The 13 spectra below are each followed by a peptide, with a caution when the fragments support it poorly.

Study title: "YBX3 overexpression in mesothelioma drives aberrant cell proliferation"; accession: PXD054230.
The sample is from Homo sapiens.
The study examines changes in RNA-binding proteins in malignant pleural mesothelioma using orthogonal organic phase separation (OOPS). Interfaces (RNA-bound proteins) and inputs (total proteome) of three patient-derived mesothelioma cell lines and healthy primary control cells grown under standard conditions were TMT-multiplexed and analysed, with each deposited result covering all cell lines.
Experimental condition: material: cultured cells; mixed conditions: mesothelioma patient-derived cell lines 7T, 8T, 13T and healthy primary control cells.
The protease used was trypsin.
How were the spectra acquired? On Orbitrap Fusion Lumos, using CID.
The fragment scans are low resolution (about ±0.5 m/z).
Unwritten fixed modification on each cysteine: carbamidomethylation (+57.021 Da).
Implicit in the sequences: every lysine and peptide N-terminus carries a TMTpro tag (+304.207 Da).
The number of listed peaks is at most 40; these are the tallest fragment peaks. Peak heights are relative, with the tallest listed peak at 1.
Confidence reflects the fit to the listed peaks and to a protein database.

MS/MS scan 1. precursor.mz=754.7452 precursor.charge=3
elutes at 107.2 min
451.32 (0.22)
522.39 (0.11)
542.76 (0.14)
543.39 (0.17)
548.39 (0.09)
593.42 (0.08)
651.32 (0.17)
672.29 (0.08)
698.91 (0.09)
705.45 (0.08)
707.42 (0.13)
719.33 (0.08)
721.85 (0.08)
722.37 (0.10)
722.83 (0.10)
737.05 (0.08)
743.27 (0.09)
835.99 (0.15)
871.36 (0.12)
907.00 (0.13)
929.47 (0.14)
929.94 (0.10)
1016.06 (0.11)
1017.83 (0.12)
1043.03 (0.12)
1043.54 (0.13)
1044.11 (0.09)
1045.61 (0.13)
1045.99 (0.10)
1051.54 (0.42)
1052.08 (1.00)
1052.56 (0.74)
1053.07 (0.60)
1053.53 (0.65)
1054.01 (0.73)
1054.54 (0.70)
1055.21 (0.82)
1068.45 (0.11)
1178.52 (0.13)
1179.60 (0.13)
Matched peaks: nothing assigned
Matches: unknown

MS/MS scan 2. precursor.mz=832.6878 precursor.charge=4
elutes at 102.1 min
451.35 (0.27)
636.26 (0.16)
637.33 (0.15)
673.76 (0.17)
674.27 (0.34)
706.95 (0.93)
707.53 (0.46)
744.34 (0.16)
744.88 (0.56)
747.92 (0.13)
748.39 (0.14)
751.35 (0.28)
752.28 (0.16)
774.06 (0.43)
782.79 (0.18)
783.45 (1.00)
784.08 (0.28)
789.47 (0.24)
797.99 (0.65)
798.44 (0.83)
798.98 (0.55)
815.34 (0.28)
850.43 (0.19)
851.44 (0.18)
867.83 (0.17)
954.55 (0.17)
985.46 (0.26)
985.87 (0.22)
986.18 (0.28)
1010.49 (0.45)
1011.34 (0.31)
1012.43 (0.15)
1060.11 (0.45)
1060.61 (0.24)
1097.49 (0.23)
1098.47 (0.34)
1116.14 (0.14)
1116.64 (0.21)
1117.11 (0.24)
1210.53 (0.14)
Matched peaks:
- y5, 636.26
- y6 +D, 751.35
- y7 +V, 850.43
- y8 +C, 1010.49
- y9 +S, 1097.49
- y10 +L, 1210.53
- y15++, 867.83
- b10++, 798.44
- b16++, 1116.64
- y6 iso1, 752.28
- y8 iso1, 1011.34
Matches:
1. ISN[Deamidated]GGLEEGKPVDLVLSCVDNFEAR: moderate

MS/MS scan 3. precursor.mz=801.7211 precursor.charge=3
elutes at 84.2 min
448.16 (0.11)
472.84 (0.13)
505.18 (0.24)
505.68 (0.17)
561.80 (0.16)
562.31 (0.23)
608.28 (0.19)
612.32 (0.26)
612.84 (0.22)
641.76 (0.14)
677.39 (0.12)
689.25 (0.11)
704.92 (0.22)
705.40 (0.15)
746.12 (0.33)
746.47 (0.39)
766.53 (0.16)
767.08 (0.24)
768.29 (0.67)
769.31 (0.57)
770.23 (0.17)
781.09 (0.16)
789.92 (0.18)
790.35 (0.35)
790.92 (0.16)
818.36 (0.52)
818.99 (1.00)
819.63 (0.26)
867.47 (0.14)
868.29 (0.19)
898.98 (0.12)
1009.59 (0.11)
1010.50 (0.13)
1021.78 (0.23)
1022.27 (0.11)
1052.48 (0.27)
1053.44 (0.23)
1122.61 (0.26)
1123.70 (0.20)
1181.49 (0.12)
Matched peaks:
- y4, 448.16
- y5 +C, 608.28
- y6 +C, 768.29
- y7 +V, 867.47
- y9 +GQ, 1052.48
- y11++ +TQ, 641.76
- y18++, 1021.78
- b4, 677.39
- b7 +ANF, 1009.59
- b8 +L, 1122.61
- b9++ +T, 612.32
- b11++ +QG, 704.92
- b13++ +QV, 818.36
- y9 iso1, 1053.44
- b8 iso1, 1123.70
Matches:
1. GALMANFLTQGQVCCN[Deamidated]GTR: high

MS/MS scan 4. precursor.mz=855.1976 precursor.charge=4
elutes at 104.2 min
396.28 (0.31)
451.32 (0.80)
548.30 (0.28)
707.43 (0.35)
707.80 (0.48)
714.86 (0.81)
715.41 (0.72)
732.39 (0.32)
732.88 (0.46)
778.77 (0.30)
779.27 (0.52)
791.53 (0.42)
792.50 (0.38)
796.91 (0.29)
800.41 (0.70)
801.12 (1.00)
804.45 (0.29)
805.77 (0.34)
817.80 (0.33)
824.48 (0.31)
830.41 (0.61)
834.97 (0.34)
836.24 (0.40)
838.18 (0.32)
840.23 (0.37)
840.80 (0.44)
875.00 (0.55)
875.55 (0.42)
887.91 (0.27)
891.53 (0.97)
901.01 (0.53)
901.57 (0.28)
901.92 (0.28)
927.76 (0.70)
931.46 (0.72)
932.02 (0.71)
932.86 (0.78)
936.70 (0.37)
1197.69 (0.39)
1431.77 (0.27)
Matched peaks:
- y1 +K, 451.32
- y4 +PNE, 791.53
- y9++, 714.86
- y12++ +MLQ, 901.01
- b12, 1431.77
- b15++ +SVM, 875.00
- b16++ +L, 931.46
- b14-H2O++, 800.41
Matches:
1. SGIIDPGSTVTVSVMLQPFDYDPNEK: high

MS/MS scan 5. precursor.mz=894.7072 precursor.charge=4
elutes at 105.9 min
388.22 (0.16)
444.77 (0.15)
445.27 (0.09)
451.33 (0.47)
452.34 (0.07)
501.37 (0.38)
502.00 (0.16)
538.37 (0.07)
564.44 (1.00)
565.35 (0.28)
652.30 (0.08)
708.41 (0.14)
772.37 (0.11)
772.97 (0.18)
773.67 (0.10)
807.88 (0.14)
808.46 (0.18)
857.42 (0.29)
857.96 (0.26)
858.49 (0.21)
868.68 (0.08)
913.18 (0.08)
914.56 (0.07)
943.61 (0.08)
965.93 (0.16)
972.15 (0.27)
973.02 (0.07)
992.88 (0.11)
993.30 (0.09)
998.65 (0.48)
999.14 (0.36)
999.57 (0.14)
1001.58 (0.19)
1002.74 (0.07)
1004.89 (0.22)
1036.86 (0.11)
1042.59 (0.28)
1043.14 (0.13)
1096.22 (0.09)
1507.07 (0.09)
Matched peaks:
- y1 +K, 451.33
- y2 +L, 564.44
- y10++, 773.67
- b4++, 388.22
- b5++ +L, 444.77
- b6 +L, 1001.58
- b6++, 501.37
- b9++ +PGF, 652.30
- b10++ +L, 708.41
- b11++ +Q, 772.37
- b13++ +AV, 857.42
- b14++ +N, 914.56
- b15++ or y14-H2O++, 972.15
- y1 iso1, 452.34
- y2 iso1, 565.35
- b6 iso1, 1002.74
Matches:
1. HFADLLPGFLQAVNDSCYQNDDSVLK with an M+1 precursor: high

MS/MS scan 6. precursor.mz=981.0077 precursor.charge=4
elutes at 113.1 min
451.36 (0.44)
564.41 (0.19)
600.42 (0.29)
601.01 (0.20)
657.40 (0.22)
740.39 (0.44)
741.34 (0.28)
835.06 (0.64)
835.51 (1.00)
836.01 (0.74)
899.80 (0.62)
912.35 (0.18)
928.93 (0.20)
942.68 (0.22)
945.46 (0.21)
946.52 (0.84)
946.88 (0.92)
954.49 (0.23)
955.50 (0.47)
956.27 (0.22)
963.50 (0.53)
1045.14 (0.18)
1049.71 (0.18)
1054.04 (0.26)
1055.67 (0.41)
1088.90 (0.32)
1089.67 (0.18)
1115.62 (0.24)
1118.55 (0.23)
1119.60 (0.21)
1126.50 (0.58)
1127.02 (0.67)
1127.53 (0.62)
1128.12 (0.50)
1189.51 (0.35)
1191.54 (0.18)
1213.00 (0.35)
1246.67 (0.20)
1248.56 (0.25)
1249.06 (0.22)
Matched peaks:
- y5, 740.39
- y7 +TI, 954.49
- y19++, 1127.02
- y20++ +E, 1191.54
- y21++ +N, 1248.56
- b6, 942.68
- b8++ +QE, 600.42
- b17++, 1118.55
- y5 iso1, 741.34
Matches:
1. QILLGIQELLNEPNIQDPAQAEAYTIYCQNR with an M+1 precursor: low
2. QILLGIQELLNEPNIQDPAQAEAYTIYCQN[Deamidated]R: very low

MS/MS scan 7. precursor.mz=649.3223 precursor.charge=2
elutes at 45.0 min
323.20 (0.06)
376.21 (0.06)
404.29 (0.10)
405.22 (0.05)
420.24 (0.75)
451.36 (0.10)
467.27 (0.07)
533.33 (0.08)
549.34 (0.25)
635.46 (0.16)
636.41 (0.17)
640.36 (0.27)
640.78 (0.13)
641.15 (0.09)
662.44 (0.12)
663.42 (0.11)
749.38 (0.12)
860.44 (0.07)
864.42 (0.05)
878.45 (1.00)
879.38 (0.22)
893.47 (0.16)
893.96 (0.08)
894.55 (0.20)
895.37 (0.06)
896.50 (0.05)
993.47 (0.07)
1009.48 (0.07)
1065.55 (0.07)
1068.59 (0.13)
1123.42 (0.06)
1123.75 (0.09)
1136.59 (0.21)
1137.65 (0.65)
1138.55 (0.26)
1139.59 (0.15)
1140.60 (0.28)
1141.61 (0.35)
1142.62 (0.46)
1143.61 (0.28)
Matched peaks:
- y5, 636.41
- y6 +I, 749.38
- y7 +E, 878.45
- b3 +N[Deamidated]EI, 662.44
- b6 +SEM, 1009.48
- b7 +N, 1123.42
- y3 or b1, 420.24
- b2 or y4, 549.34
- p-H2O++, 640.36
- y7 iso1, 879.38
Matches:
1. N[Deamidated]EISEMNR: very low

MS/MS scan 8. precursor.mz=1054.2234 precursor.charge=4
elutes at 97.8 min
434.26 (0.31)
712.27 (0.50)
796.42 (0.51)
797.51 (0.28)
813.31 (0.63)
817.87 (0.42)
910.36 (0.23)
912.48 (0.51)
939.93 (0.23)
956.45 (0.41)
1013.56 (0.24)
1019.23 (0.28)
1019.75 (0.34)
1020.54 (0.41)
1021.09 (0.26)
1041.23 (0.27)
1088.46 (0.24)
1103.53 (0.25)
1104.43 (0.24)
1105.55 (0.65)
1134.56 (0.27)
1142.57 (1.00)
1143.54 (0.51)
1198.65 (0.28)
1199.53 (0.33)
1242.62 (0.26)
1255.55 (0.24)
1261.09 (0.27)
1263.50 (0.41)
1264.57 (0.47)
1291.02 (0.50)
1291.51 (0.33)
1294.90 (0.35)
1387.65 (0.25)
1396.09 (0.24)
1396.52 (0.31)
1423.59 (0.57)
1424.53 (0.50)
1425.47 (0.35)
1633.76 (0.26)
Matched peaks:
- y4, 434.26
- y6 +DY, 712.27
- y7 +T, 813.31
- y8 +V, 912.48
- y10 +TE, 1142.57
- y21++, 1088.46
- y25++, 1291.02
- y27++ +PI, 1396.09
- b4, 796.42
- b5 +C, 956.45
- b6 +F, 1103.53
- b8 +CC, 1423.59
- b10 +PI, 1633.76
- b12++ +GQ, 910.36
- b7 or b19++, 1263.50
- b4 iso1, 797.51
- y10 iso1, 1143.54
- b8 iso1, 1424.53
Matches:
1. FMNVCFCCPIGQGYGLTESCGAGTVTEVTDYTTGR with an M+1 precursor: high

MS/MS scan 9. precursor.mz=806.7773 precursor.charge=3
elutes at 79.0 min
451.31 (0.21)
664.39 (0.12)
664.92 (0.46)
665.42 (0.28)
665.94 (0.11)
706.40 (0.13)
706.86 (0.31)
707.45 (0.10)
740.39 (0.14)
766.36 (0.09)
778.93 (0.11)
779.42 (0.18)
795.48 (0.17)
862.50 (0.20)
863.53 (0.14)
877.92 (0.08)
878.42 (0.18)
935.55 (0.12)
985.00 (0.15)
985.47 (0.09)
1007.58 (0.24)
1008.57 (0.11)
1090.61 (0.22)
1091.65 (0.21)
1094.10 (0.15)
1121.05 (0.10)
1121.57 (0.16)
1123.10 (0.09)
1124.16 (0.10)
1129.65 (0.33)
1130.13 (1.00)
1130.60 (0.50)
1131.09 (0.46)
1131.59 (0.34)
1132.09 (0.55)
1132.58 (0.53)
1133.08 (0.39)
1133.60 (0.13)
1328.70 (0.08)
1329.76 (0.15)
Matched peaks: nothing assigned
Matches: no peptide assigned

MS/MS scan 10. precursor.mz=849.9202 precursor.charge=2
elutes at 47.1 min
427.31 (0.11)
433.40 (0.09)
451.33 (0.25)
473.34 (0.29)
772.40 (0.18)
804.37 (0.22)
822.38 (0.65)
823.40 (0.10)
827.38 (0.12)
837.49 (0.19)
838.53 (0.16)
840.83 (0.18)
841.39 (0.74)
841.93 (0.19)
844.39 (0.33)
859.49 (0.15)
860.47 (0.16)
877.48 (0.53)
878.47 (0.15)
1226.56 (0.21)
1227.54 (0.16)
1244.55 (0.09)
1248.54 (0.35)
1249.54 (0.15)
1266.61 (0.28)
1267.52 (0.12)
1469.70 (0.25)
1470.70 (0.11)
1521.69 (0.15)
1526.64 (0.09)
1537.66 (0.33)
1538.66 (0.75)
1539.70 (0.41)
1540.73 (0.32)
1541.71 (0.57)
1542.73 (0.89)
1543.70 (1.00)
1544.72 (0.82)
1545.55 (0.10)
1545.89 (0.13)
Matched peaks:
- y1 +K, 451.33
- y4 +QFE[Cation:Na], 877.48
- y7 +NCD, 1266.61
- b4, 822.38
- b7 +QFE[Cation:Na], 1248.54
- y4-H2O, 859.49
- y4-NH3, 860.47
- b4-H2O, 804.37
- b1 or y1-H2O, 433.40
- p-H2O++, 841.39
- b4 iso1, 823.40
- y4 iso1, 878.47
- y7 iso1, 1267.52
Matches:
1. QNCDQFEK + a sodium ion in place of a proton (+21.982 Da) (site open): low

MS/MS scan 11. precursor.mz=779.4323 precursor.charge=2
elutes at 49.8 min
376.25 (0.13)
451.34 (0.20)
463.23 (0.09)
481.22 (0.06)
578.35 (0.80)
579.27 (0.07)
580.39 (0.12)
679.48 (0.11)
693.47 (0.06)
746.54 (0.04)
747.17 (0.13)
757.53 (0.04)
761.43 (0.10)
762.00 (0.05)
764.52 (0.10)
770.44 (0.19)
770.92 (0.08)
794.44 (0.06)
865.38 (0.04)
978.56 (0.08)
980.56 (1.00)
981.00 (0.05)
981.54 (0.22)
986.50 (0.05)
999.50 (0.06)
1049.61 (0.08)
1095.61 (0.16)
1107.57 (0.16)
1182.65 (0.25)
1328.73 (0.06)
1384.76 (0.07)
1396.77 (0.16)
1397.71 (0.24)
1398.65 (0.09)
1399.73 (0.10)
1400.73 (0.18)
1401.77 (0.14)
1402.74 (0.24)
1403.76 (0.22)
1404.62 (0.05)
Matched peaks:
- y1 +K, 451.34
- y2 +E, 580.39
- y3 +L, 693.47
- y4 +T, 794.44
- y6 +GE, 980.56
- y7 +N[Deamidated], 1095.61
- y8 +S, 1182.65
- b1 +A, 376.25
- b2 +S, 463.23
- b3 +N[Deamidated], 578.35
- b5 +GE, 764.52
- b6 +T, 865.38
- b7 +L, 978.56
- b8 +E, 1107.57
- b5-H2O, 746.54
- p-H2O++, 770.44
- b3 iso1, 579.27
Matches:
1. ASN[Deamidated]GETLEK: high

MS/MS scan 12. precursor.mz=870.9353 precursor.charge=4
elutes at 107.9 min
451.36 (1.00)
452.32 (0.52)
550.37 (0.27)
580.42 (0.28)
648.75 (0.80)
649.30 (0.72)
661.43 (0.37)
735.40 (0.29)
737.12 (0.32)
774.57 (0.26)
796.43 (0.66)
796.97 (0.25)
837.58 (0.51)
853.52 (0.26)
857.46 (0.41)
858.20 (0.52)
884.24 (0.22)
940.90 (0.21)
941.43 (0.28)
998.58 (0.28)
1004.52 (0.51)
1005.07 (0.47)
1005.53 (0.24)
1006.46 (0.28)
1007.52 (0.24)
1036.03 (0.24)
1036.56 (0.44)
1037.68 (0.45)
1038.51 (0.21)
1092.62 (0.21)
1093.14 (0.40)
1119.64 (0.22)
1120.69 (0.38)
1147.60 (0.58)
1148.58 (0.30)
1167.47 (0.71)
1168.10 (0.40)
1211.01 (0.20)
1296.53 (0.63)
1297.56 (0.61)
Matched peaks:
- y6, 735.40
- y11, 1296.53
- y15++, 884.24
- y16++ +L, 940.90
- y17++ +Q, 1004.52
- y20++ +PDL, 1167.47
- b3 +EVQ, 661.43
- b4 +L, 774.57
- b7 +EED, 1147.60
- b15++, 1036.03
- b16++ +L, 1092.62
- a7, 1119.64
- b7 iso1, 1148.58
- y11 iso1, 1297.56
Matches:
1. EVQLEEDPDLQLPFLLPEDGYSCDVVR with an M+1 precursor: high

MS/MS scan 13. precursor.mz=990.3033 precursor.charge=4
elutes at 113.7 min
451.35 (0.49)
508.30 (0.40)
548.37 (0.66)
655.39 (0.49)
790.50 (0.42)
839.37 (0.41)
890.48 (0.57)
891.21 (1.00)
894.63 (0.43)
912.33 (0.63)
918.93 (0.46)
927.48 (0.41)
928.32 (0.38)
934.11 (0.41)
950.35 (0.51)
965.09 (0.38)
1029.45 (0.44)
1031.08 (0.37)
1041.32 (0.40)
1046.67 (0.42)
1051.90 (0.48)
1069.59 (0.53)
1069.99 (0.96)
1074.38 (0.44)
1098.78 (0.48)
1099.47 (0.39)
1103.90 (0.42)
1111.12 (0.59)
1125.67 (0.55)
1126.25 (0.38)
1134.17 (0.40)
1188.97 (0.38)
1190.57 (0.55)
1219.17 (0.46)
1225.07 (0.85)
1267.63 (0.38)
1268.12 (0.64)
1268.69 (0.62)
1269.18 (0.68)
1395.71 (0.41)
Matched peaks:
- y1 +K, 451.35
- y2 +P, 548.37
- y14++, 1029.45
- b14++, 950.35
- b20++, 1268.12
Matches:
1. LPPFSYAYTELEAIMYALGVGASIKDPK with an M+1 precursor: low